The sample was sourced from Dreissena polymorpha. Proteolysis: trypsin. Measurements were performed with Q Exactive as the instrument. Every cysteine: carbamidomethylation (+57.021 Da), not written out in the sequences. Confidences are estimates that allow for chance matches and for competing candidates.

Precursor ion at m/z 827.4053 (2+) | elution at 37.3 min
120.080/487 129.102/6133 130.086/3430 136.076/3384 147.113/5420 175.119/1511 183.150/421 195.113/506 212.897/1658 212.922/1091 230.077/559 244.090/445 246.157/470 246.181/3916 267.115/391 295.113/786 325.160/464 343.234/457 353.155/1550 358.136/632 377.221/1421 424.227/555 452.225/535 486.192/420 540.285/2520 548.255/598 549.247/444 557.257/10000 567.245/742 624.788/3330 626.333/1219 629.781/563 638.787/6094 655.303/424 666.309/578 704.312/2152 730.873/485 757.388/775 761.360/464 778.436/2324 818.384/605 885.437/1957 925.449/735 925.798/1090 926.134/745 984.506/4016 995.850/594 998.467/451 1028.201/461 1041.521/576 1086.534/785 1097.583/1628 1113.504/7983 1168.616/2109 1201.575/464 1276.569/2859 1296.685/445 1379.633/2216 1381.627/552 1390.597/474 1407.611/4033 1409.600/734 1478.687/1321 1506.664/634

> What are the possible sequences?
1. NDQQAIVQMHNSIR (prob. 90%)

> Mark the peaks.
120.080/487 [?] 129.102/6133 [?] 130.086/3430 [?] 136.076/3384 [?] 147.113/5420 [?] 175.119/1511 [y1] 183.150/421 [?] 195.113/506 [?] 212.897/1658 [?] 212.922/1091 [?] 230.077/559 [b2] 244.090/445 [?] 246.157/470 [?] 246.181/3916 [?] 267.115/391 [?] 295.113/786 [?] 325.160/464 [?] 343.234/457 [?] 353.155/1550 [?] 358.136/632 [b3] 377.221/1421 [?] 424.227/555 [?] 452.225/535 [?] 486.192/420 [b4] 540.285/2520 [?] 548.255/598 [?] 549.247/444 [?] 557.257/10000 [?] 567.245/742 [?] 624.788/3330 [?] 626.333/1219 [y5] 629.781/563 [?] 638.787/6094 [?] 655.303/424 [?] 666.309/578 [?] 704.312/2152 [?] 730.873/485 [?] 757.388/775 [?] 761.360/464 [?] 778.436/2324 [?] 818.384/605 [?] 885.437/1957 [y7] 925.449/735 [?] 925.798/1090 [?] 926.134/745 [?] 984.506/4016 [y8] 995.850/594 [?] 998.467/451 [?] 1028.201/461 [?] 1041.521/576 [?] 1086.534/785 [?] 1097.583/1628 [y9] 1113.504/7983 [?] 1168.616/2109 [y10] 1201.575/464 [?] 1276.569/2859 [?] 1296.685/445 [y11] 1379.633/2216 [?] 1381.627/552 [?] 1390.597/474 [?] 1407.611/4033 [?] 1409.600/734 [?] 1478.687/1321 [?] 1506.664/634 [?]
Probably mixed in: ASGHVDRFQDYMVK, 2+, precursor 826.90. Ions: y1 147.113, y2 246.181, b4 353.155, y3 377.221, b5 452.225, y4 540.285, y8 1086.534, b10 1113.504, y9 1201.575, b11 1276.569, b12 1407.611